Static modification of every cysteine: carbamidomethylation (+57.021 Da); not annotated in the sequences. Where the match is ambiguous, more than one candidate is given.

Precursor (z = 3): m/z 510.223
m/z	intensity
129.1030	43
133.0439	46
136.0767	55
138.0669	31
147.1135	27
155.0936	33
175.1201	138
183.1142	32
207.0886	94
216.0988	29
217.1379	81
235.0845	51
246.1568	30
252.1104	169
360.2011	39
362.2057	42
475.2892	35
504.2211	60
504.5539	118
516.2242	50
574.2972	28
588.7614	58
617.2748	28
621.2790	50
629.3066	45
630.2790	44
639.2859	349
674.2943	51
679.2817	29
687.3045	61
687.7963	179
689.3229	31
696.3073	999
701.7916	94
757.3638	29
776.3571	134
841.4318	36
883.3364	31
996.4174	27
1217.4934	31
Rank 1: HNTYLQECTGQR, carrying a sodium ion in place of a proton (+21.982 Da) at an undetermined site - 90%
Assignments:
129.1030	43	unassigned
133.0439	46	imm C(cam)
136.0767	55	imm Y
138.0669	31	unassigned
147.1135	27	unassigned
155.0936	33	unassigned
175.1201	138	y1
183.1142	32	unassigned
207.0886	94	unassigned
216.0988	29	int(NT)
217.1379	81	unassigned
235.0845	51	b2-NH3
246.1568	30	unassigned
252.1104	169	b2
360.2011	39	y3
362.2057	42	unassigned
475.2892	35	unassigned
504.2211	60	precursor-H2O^3
504.5539	118	precursor-NH3^3
516.2242	50	b4
574.2972	28	unassigned
588.7614	58	y9^2
617.2748	28	unassigned
621.2790	50	y5
629.3066	45	b5
630.2790	44	y10-H2O^2
639.2859	349	y10^2
674.2943	51	unassigned
679.2817	29	unassigned
687.3045	61	y11-H2O^2
687.7963	179	y11-NH3^2
689.3229	31	unassigned
696.3073	999	y11^2
701.7916	94	unassigned
757.3638	29	b6
776.3571	134	unassigned
841.4318	36	unassigned
883.3364	31	y7-NH3
996.4174	27	y8-NH3
1217.4934	31	unassigned

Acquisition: Digestion was done with trypsin. Acquisition details: instrument Orbitrap Exploris 480, fragmentation HCD.